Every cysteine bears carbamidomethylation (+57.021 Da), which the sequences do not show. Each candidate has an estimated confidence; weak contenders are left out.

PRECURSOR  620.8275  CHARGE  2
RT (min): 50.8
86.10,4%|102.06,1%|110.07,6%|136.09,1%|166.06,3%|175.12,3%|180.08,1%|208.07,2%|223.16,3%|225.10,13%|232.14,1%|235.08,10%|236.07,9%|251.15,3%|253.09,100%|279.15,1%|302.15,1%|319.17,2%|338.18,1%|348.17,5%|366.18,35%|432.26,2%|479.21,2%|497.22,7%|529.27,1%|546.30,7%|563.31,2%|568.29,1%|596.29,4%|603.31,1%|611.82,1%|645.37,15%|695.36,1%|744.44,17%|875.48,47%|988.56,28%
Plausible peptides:
* DHIMVVNLSGR, 50%
* DHLMVVNLSGR, 50%
These differ only by I and L, which have the same mass.
What each peak is for the first candidate: y1 = 175.12; y2 = 232.14; y3 = 319.17; y4 = 432.26; y5 = 546.30; y6 = 645.37; y7 = 744.44; y8 = 875.48; y9 = 988.56; y10 2+ = 563.31; b2 = 253.09; b3 = 366.18; b4 = 497.22; b5 = 596.29; b6 = 695.36; y3-NH3 = 302.15; y5-NH3 = 529.27; b2-H2O = 235.08; b3-H2O = 348.17; b4-H2O = 479.21; a2 = 225.10; a3 = 338.18; a5 = 568.29; precursor-H2O 2+ = 611.82; HI-CO internal = 223.16; HI internal = 251.15; L/I immonium = 86.10; H immonium = 110.07

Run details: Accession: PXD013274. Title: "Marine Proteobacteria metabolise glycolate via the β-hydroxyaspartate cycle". Taxonomy: Paracoccus denitrificans PD1222. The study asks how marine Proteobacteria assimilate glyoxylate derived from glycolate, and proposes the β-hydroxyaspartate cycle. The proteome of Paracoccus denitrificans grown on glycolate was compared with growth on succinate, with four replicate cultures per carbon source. Proteolysis: trypsin. Instrument = Q Exactive.